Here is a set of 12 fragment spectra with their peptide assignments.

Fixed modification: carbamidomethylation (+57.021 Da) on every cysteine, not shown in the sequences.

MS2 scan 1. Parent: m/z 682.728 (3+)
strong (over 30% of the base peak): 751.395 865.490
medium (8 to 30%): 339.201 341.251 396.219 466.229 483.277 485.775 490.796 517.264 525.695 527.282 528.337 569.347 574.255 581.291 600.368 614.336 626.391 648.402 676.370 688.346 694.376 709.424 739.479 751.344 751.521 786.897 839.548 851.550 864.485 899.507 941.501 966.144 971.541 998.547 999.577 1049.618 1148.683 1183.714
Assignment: VLKDLGICVLALGIGDVYK
Conf.: 90%
PTMs: only the fixed ones | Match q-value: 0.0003 | From protein: Collagen alpha-5(VI) chain (Col6a5, A6H584)
Matched peaks:
b3+ 341.251
y5+ 581.291
b6+ 626.391
b12++ 648.402
y6-H2O+ 676.370
y6+ 694.376
b7+ 739.479
y7+ 751.395
y8+ 864.485
b8+ 899.507

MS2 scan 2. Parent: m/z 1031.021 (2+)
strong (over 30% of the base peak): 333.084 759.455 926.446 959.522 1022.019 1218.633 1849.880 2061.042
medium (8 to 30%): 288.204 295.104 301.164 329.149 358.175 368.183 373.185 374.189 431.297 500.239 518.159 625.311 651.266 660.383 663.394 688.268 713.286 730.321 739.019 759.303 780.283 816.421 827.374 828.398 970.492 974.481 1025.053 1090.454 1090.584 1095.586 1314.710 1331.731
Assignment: LVCGDQGLGAMAEVETIVAK
Conf.: 90%
PTMs: only the fixed ones | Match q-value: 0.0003 | From protein: Phosphopantothenoylcysteine decarboxylase (Ppcdc, Q8BZB2)
Matched peaks:
internal CGD 333.084
b3+ 373.185
y6+ 660.383
b7-NH3+ 713.286
b7+ 730.321
y7+ 759.455
y16++ 816.421
y9+ 959.522
y19++ 974.481
precursor-H2O++ 1022.019
y10+ 1090.584
y12+ 1218.633
y13-NH3+ 1314.710
y13+ 1331.731
precursor+ 2061.042

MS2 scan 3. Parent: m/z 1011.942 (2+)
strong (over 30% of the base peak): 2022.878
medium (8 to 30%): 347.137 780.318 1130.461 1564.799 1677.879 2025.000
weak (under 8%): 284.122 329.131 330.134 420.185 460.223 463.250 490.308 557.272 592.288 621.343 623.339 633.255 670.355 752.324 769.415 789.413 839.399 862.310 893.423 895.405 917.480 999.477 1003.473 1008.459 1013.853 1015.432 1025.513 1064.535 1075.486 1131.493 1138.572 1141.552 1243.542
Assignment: GPEYDAFLDEFM[Oxidation]EAASSK
Conf.: 90%
PTMs: oxidation on M12 | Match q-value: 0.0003 | From protein: NADP-dependent malic enzyme (Me1, P06801)
Matched peaks:
b3+ 284.122
y5+ 463.250
y6+ 592.288
b6+ 633.255
a7+ 752.324
b7+ 780.318
y9+ 1015.432
y10+ 1130.461
y11+ 1243.542

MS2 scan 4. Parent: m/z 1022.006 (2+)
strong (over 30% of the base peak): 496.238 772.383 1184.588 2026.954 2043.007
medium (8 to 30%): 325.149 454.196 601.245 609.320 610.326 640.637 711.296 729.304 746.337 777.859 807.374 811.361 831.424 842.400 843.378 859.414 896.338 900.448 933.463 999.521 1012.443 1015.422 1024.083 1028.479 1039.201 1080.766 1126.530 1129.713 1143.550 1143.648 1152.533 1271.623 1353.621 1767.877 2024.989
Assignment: STSLNDQLGQVQYIFSDK
Conf.: 90%
PTMs: none | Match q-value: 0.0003 | From protein: Phospholipid-transporting ATPase IK (Atp8b3, Q6UQ17)
Matched peaks:
y4+ 496.238
b6-NH3+ 601.245
y5+ 609.320
b7-NH3+ 729.304
b7+ 746.337
y6+ 772.383
b8-NH3+ 842.400
b8+ 859.414
y7+ 900.448
y8+ 999.521
b11-NH3+ 1126.530
b11+ 1143.550
y10+ 1184.588
b12+ 1271.623
y15+ 1767.877

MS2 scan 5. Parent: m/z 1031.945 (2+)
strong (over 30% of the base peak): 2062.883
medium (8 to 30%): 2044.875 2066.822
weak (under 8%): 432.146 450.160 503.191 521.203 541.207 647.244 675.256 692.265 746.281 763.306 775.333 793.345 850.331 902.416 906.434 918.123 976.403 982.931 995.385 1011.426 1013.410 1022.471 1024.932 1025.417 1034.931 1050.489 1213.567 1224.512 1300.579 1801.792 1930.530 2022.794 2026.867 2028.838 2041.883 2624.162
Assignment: TCSTAGNASYGSLCDVNSAK
Conf.: 90%
PTMs: only the fixed ones | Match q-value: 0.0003 | From protein: ATP-binding cassette sub-family B member 5 (Abcb5, B5X0E4)
Matched peaks:
b4+ 450.160
b5-H2O+ 503.191
b5+ 521.203
b7+ 692.265
b8-NH3+ 746.281
b8+ 763.306
y7-H2O+ 775.333
y7+ 793.345
b9+ 850.331
y8+ 906.434
b10-H2O+ 995.385
b10+ 1013.410
y10+ 1050.489
y11+ 1213.567
y12+ 1300.579
y18+ 1801.792
precursor+ 2062.883

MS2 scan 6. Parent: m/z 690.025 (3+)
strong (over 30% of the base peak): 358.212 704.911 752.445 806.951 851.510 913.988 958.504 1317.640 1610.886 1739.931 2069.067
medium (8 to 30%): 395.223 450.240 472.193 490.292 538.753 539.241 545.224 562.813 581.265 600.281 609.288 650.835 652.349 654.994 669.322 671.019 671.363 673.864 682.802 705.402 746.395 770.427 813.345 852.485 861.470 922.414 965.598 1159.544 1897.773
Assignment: GPSSEAMHLGHLVPFIFTK
Conf.: 90%
PTMs: none | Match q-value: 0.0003 | From protein: Tryptophan--tRNA ligase, cytoplasmic (Wars1, P32921)
Matched peaks:
internal PFI 358.212
y3+ 395.223
b12-H2O++ 600.281
b12++ 609.288
y18+++ 671.019
y12++ 704.911
y6+ 752.445
y13++ 770.427
y7+ 851.510
y15-H2O++ 861.470
y16++ 913.988
y14+ 1610.886
y15+ 1739.931

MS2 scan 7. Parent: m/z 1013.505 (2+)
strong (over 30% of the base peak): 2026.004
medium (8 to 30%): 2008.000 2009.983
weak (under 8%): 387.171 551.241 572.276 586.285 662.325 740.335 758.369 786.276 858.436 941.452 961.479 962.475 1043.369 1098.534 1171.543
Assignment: QEQVTTAVAHAVEQQMQK
Conf.: 90%
PTMs: none | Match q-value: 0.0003 | From protein: Calcium homeostasis endoplasmic reticulum protein (Cherp, Q8CGZ0)
Matched peaks:
b5+ 586.285
y5+ 662.325
b7+ 758.369
y8+ 961.479
y9+ 1098.534
precursor+ 2026.004

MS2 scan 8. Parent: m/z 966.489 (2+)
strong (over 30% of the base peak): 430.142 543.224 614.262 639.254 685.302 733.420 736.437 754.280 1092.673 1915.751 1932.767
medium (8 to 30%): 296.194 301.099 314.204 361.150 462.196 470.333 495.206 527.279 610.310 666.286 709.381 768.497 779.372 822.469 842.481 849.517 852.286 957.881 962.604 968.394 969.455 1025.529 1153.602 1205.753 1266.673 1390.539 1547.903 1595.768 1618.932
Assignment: SCLTGFLQEYGLSVMVK
Conf.: 90%
PTMs: only the fixed ones | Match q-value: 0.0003 | From protein: NEDD8-activating enzyme E1 regulatory subunit (Nae1, Q8VBW6)
Matched peaks:
b3+ 361.150
b4+ 462.196
b6+ 666.286
y7+ 733.420
b7+ 779.372
y9+ 1025.529
y10+ 1153.602
y11+ 1266.673

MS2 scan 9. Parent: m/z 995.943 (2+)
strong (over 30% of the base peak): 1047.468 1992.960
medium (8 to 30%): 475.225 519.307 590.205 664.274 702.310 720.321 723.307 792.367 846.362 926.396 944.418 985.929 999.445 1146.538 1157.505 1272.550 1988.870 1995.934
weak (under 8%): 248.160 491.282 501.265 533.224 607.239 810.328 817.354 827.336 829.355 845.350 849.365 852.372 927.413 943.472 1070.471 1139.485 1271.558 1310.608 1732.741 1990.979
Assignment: EFTDNINSAFEQGDFEK
Conf.: 90%
PTMs: none
Matched peaks:
b5-NH3+ 590.205
b5+ 607.239
b6-H2O+ 702.310
b6+ 720.321
y15-NH3++ 849.365
y7+ 852.372
y8+ 999.445
y9+ 1070.471
b10+ 1139.485
y10+ 1157.505
y11+ 1271.558

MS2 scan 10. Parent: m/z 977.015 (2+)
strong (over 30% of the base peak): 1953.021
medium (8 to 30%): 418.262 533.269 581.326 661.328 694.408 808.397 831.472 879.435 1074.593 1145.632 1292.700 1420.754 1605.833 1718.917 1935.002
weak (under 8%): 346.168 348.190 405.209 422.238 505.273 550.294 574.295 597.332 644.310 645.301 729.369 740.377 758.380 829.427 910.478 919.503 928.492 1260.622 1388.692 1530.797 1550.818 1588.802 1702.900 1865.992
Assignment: SFIGQQFAVGSHIYSIAK
Conf.: 99%
PTMs: none | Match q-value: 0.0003 | From protein: Phosphoglucomutase-like protein 5 (Pgm5, Q8BZF8)
Matched peaks:
b3+ 348.190
b4+ 405.209
y4+ 418.262
a5+ 505.273
b5+ 533.269
y5+ 581.326
b6-NH3+ 644.310
b6+ 661.328
y6+ 694.408
b7+ 808.397
y7+ 831.472
b8+ 879.435
y10+ 1074.593
y11+ 1145.632
y12+ 1292.700
y13+ 1420.754
y14-H2O+ 1530.797
y15-NH3+ 1588.802
y15+ 1605.833
y16+ 1718.917
y17+ 1865.992
precursor+ 1953.021

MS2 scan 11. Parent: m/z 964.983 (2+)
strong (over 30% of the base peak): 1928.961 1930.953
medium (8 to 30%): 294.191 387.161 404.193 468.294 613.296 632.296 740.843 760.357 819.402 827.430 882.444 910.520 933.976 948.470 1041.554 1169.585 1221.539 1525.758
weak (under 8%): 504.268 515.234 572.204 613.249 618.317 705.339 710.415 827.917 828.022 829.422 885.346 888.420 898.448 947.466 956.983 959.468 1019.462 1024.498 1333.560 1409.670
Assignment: FQQVQEQMEAEIAHLK
Conf.: 90%
PTMs: none | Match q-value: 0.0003 | From protein: Kinectin (Ktn1, Q61595)
Matched peaks:
b3-NH3+ 387.161
b3+ 404.193
y4+ 468.294
y12-NH3++ 705.339
y6+ 710.415
b6+ 760.357
y14++ 827.430
y15-H2O++ 882.444
b7+ 888.420
b8+ 1019.462
y9-NH3+ 1024.498
y9+ 1041.554
y10+ 1169.585
y12-NH3+ 1409.670
y13+ 1525.758
precursor+ 1928.961

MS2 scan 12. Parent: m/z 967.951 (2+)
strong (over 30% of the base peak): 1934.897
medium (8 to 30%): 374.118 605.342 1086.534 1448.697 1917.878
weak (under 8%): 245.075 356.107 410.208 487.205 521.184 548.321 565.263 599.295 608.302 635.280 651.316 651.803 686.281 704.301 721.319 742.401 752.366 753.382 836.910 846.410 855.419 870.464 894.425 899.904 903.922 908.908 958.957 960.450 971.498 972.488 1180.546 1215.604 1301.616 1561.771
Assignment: EDEIFSQDTQHGPYLR
Conf.: 99%
PTMs: none | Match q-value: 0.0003 | From protein: Radial spoke head protein 6 homolog A (Rsph6a, Q8CDR2)
Matched peaks:
b2+ 245.075
b3-H2O+ 356.107
b3+ 374.118
b4+ 487.205
y4+ 548.321
y10-NH3++ 599.295
y5+ 605.342
y11++ 651.316
y6+ 742.401
y14-H2O++ 836.910
y7+ 870.464
y15-H2O++ 894.425
precursor-H2O++ 958.957
y8+ 971.498
y9+ 1086.534
y11+ 1301.616
y12+ 1448.697
y13+ 1561.771
precursor+ 1934.897

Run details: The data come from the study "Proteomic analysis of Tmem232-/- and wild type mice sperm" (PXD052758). Material from Mus musculus was analysed. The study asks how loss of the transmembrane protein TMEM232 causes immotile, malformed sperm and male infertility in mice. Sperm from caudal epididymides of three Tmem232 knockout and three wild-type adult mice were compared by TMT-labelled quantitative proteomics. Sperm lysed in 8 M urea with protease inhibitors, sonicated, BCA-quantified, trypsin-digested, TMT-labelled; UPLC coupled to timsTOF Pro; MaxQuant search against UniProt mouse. Digested with trypsin. The instrument used was timsTOF Pro. Peaks come from MaxQuant's processed lists, in which most multiply charged fragments are given as 1+.